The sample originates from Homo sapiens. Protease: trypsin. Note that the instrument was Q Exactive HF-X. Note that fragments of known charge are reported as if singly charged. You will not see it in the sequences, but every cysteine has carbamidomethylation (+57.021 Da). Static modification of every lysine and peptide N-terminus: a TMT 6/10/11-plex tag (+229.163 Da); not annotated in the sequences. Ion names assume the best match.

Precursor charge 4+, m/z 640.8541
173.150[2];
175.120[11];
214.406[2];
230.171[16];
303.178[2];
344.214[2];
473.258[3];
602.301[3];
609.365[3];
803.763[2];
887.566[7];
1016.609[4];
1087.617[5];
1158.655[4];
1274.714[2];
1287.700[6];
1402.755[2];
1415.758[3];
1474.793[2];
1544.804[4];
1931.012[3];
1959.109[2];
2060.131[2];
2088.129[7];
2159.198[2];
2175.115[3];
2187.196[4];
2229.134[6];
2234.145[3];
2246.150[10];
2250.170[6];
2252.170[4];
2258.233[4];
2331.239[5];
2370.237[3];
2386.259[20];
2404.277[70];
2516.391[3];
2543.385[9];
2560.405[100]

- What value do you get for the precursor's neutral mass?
  2559.387 Da = 4 × (m/z − 1.00728).

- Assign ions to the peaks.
  175.120 y1 +R | 303.178 y2 +Q | 887.566 y6 | 1016.609 y7 +E | 1402.755 y10 +EQE | 1959.109 y13 +QKA | 344.214 b1 +N | 473.258 b2 +E | 602.301 b3 +E | 1087.617 b5 +QK | 1158.655 b6 +A | 1287.700 b7 +E | 1415.758 b8 +Q | 1544.804 b9 +E | 2088.129 b12 +EGK | 2187.196 b13 +V | 2258.233 b14 +A | 2060.131 a12 | 2159.198 a13 | 2560.405 p | 230.171 tag ion

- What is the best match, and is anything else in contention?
  * NEEQKAEQEEGKVAQR (confident)

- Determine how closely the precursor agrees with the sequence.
  Since the calculated m/z is 640.8538, the error works out to +0.5 ppm.

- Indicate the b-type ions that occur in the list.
  b1, b2, b3, b5, b6, b7, b8, b9, b12, b13 and b14.

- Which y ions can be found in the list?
  y1, y2, y6, y7, y10 and y13.